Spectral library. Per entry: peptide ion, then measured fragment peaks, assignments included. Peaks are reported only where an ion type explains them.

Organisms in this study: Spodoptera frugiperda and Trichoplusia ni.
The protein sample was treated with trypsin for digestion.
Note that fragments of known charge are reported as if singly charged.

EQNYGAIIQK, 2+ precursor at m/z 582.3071
(629.399,999) y6; (906.508,653) y8; (240.098,478) b2-H2O; (354.141,478) b3-H2O; (388.257,419) y3; (275.171,352) y2; (792.453,339) y7; (258.146,329) y2-NH3;
(129.066,301) internal GA; (242.150,270) internal IQ; (257.162,262) y2-H2O; (147.113,223) y1; (501.343,193) y4; (136.076,187) Y immonium; (572.376,175) y5; (517.206,174) b4-H2O;
(258.108,168) b2; (889.481,90) y8-NH3; (129.102,78) y1-H2O; (130.087,76) y1-NH3; (355.235,73) internal IIQ; (645.264,68) b6-H2O; (406.170,62) internal QNY; (372.151,61) b3;
(574.232,58) b5-H2O; (1017.540,54) y9-NH3
ID confidence: 0.99

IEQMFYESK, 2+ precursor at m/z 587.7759
(215.139,999) a2; (1061.458,654) y8; (526.253,579) y4; (915.403,543) y7-NH3; (673.321,499) y5; (932.423,480) y7; (234.145,443) y2; (804.359,428) y6;
(243.135,410) b2; (136.076,283) Y immonium; (120.081,176) F immonium; (363.186,164) y3; (1043.439,123) y8-H2O; (914.405,121) y7-H2O; (371.193,116) b3; (129.102,98) y1-H2O;
(258.108,85) internal EQ; (147.113,81) y1
ID confidence: 0.99

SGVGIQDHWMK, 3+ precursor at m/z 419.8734
(129.102,999) y1-H2O; (147.113,404) y1; (145.061,397) b2; (716.318,358) y5; (827.351,348) y6-NH3; (464.233,296) y3; (414.176,248) y6-NH3^2; (601.288,237) y4;
(507.746,227) y8^2; (130.086,173) y1-NH3
ID confidence: 0.99

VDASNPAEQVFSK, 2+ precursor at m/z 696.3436
(905.474,999) y8; (215.103,199) b2; (1106.551,158) y10; (1019.510,135) y9; (147.113,102) y1; (286.141,86) b3; (381.216,84) y3; (426.200,77) internal PAEQ;
(169.097,74) internal PA; (737.382,71) y6; (129.102,71) y1-H2O; (480.281,70) y4; (187.108,68) a2; (608.338,60) y5; (525.268,58) internal PAEQV; (1177.583,51) y11;
(1292.607,36) y12; (234.146,35) y2; (200.140,32) internal QV-CO; (808.420,29) y7; (887.470,28) y8-H2O; (355.161,27) b4-H2O; (130.086,26) y1-NH3; (1001.505,21) y9-H2O;
(298.141,21) internal PAE; (187.071,19) internal DA; (373.175,19) b4; (159.076,19) internal AS; (487.221,17) b5; (228.133,16) internal QV
ID confidence: 0.99

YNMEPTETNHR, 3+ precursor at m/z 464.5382
(854.414,999) y7; (136.076,519) Y immonium; (757.360,357) y6; (656.313,196) y5; (527.269,178) y4; (965.445,170) y8-H2O; (278.114,123) b2; (261.089,91) b2-NH3;
(836.403,88) y7-H2O; (983.456,75) y8; (175.119,64) y1; (246.091,59) internal NM; (426.222,53) y3; (218.096,46) internal NM-CO; (837.392,44) y7-NH3; (739.346,40) y6-H2O;
(171.113,39) internal PT-CO; (312.178,38) y2; (375.133,38) internal NME; (181.097,31) internal PT-H2O; (638.305,30) y5-H2O; (250.119,29) a2; (199.108,29) internal PT; (392.126,22) b3-NH3;
(264.136,16) y4^2; (510.241,15) y4-NH3
ID confidence: 0.99